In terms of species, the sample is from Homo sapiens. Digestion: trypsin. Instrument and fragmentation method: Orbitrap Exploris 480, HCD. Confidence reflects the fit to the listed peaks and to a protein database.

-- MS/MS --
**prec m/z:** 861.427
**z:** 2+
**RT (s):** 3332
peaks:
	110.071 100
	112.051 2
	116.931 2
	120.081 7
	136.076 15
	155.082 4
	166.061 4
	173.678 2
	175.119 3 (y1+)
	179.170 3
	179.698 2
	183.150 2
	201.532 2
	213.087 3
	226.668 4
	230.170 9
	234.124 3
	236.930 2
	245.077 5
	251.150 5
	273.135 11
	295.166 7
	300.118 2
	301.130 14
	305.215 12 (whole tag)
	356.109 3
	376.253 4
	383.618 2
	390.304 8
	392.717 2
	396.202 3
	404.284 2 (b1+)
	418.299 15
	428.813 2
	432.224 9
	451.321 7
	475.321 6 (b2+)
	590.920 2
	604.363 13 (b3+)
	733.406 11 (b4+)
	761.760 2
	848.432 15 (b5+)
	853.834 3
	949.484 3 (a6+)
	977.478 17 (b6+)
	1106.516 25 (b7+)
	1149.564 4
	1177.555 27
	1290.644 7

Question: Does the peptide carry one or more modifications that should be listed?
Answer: Yes. To be listed: a TMTpro tag on the N-terminus.

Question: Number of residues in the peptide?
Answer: 12 residues long.

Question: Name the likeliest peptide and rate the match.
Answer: [TMTpro]-VAEEDEEGRLDR
Conf.: 0.99